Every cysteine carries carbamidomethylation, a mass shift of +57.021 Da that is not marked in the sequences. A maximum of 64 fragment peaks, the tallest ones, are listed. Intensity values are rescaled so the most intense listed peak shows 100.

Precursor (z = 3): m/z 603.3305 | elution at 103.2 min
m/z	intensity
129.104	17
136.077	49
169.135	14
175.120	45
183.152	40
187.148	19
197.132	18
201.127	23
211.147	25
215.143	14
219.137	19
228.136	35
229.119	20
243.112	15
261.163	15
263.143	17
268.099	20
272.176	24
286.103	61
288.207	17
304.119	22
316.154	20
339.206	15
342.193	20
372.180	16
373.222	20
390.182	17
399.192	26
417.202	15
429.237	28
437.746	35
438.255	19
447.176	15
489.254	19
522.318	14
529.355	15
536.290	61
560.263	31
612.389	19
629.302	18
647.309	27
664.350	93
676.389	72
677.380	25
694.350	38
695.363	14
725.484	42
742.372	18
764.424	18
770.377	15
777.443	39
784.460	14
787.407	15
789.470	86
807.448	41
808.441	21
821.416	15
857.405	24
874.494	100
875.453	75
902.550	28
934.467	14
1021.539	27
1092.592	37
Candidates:
#1 GAVFNQVAFPLQYTPR	99%
Explained intensity: 39%
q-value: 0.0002
Source protein: Splicing factor 3B subunit 3 (SF3B3, Q15393)
Taxon: Homo sapiens
Specificity: one end was not made by the enzyme
Order not fixed by the main ion series: G1-V3, F4-N5, Q6-V7
What each peak is:
ion	m/z
Imm-Y	136.077
y1	175.120
b3	228.136
y2	272.176
internal-PLQ	339.206
y3	373.222
internal-FNQ	390.182
y7-NH3^2	429.237
y7^2	437.746
b5	489.254
y4	536.290
y5-NH3	647.309
y5	664.350
b8-NH3	770.377
y6	777.443
b8	787.407
y7	874.494
b9	934.467
y8	1021.539
y9	1092.592

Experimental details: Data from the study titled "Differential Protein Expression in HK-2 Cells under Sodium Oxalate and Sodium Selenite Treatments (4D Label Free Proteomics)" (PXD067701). Sample origin: Homo sapiens. Recorded for this sample: strain: HK-2; material: cells. The proteins underwent trypsin digestion. The peptide ions were fragmented by HCD; the mass spectrometer was Q Exactive.